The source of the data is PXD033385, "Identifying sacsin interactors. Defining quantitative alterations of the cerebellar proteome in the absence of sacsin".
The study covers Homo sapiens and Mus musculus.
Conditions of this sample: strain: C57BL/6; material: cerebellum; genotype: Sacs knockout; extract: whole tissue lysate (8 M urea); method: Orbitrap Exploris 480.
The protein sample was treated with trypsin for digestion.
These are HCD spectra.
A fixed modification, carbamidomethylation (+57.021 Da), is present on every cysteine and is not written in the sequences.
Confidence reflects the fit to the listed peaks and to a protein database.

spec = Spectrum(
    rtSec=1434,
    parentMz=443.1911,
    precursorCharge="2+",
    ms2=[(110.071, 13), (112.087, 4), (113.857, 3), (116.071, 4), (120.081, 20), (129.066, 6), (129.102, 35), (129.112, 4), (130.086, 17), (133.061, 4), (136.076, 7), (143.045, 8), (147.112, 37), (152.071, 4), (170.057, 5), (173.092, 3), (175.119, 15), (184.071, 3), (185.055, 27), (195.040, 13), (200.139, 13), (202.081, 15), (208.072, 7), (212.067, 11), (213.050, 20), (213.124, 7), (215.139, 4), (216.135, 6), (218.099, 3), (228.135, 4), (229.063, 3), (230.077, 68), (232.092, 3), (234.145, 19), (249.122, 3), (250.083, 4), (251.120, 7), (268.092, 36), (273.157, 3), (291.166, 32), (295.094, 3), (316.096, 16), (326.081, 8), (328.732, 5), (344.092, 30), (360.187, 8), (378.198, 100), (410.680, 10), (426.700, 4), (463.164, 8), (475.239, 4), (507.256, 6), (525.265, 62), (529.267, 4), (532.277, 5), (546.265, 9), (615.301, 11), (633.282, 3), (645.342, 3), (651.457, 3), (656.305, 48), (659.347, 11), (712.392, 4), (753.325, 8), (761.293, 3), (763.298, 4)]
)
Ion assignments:
147.112 → y1
234.145 → y2
291.166 → y3
378.198 → y4
525.265 → y5
656.305 → y6
230.077 → b2
129.102 → y1-H2O
130.086 → y1-NH3
216.135 → y2-H2O
273.157 → y3-H2O
360.187 → y4-H2O
507.256 → y5-H2O
753.325 → y7-NH3
212.067 → b2-H2O
213.050 → b2-NH3
344.092 → b3-NH3
202.081 → a2
232.092 → int. SGS
120.081 → immonium F
Peptide call: DNMFSGSK, almost certain
Modifications: none
Elemental formula: C36H56N10O14S
Error: -2.4 ppm
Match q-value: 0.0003
Precursor neutral mass: 884.368 Da